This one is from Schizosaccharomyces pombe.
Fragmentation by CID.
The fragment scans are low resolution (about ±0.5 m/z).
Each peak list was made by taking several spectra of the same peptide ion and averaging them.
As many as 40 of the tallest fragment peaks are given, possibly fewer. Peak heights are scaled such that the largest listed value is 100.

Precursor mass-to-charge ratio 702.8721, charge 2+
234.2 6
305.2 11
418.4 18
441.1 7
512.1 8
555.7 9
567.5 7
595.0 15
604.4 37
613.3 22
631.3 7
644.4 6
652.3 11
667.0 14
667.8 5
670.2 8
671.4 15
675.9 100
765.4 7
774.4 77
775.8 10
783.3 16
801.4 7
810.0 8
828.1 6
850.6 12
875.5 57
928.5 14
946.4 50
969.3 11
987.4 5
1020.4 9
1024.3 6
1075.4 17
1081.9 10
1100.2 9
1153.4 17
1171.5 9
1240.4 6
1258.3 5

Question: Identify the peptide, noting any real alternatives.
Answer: ESLEATGLWLASK
Reliability: confident

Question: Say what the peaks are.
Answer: y2 (234.2); y3 (305.2); y4 (418.4); b4-H2O (441.1); b5-H2O (512.1); y11^2 (595.0); y5 (604.4); b6-H2O (613.3); b6 (631.3); b7-H2O (670.2); y7 (774.4); b8-H2O (783.3); b8 (801.4); y8 (875.5); y9-H2O (928.5); y9 (946.4); b9-H2O (969.3); b9 (987.4); y10 (1075.4); b11-H2O (1153.4); b11 (1171.5); b12-H2O (1240.4)

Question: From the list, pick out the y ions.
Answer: y2, y3, y4, y5, y7, y8, y9, y10 and y11.

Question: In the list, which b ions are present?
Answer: b6, b8, b9 and b11.

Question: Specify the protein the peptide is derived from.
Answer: Probable folylpolyglutamate synthase (met7, O74742), residues 352 to 364.

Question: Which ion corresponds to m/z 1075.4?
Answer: m/z: 1075.4 | Ion: y10 | Description: the last 10 residues (EATGLWLASK), charge 1+